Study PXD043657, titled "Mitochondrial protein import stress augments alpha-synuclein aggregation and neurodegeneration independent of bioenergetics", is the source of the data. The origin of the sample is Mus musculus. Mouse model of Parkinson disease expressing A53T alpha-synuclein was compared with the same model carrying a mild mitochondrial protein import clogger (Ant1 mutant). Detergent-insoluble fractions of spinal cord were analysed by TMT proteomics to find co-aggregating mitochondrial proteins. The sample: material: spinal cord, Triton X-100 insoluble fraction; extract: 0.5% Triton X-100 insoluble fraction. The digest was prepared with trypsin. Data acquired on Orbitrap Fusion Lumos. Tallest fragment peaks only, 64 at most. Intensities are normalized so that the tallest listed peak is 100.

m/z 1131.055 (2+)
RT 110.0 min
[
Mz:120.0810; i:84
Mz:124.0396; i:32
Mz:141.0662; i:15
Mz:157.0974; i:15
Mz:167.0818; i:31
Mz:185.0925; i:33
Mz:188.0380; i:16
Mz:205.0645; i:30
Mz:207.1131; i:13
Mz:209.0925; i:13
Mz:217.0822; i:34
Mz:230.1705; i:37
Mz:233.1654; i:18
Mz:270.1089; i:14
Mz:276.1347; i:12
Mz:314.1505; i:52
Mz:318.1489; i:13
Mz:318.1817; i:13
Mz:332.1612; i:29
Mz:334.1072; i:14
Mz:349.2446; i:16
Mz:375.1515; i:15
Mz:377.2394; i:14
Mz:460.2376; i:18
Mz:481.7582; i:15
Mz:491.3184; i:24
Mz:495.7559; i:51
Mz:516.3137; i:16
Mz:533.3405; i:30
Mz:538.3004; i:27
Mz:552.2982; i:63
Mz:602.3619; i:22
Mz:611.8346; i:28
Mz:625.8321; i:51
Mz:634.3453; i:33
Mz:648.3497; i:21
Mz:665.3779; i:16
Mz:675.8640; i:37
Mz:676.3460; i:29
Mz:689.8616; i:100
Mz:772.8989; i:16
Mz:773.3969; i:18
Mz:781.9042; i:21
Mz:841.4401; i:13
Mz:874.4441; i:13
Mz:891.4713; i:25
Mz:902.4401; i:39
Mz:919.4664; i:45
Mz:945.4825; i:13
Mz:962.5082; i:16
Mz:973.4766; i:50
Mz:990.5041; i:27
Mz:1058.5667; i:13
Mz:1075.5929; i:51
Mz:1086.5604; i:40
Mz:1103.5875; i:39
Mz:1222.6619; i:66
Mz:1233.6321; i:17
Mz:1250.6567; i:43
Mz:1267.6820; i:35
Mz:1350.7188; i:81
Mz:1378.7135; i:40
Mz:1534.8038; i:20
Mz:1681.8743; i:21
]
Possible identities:
- (tmt)-FRC(cam)PEALFQPSFLGM(ox)ES	near certain, 98%
Elemental formula: C99[13C]4H154N23[15N]O29S2; Share of listed intensity explained: 69%; Cleavages seen: 8 of 16; Measured neutral mass: 2260.095 Da; Termini: one end was not made by the enzyme; Residues whose order the peaks leave open: C3-E5, P10-S11, F12-S17
Assigned peaks: 120.0810 = imm. F, 157.0974 = internal-PS-28, 167.0818 = internal-PS-18, 185.0925 = internal-PS, 205.0645 = internal-GM(ox), 217.0822 = y2-18, 230.1705 = tag ion, 276.1347 = internal-FQ, 314.1505 = internal-PSF-18, 318.1489 = internal-LGM(ox), 318.1817 = internal-FLG, 332.1612 = internal-PSF, 334.1072 = internal-GM(ox)E, 349.2446 = a1, 375.1515 = y4-64, 377.2394 = b1, 516.3137 = b2-17, 533.3405 = b2, 625.8321 = b8^2+, 665.3779 = a3, 676.3460 = b3-17, 689.8616 = b9^2+, 772.8989 = b11-18^2+, 773.3969 = b4-17, 781.9042 = b11^2+, 891.4713 = a5, 902.4401 = b5-17, 919.4664 = b5, 962.5082 = a6, 973.4766 = b6-17, 990.5041 = b6, 1075.5929 = a7, 1086.5604 = b7-17, 1103.5875 = b7, 1222.6619 = a8, 1233.6321 = b8-17, 1250.6567 = b8, 1350.7188 = a9, 1378.7135 = b9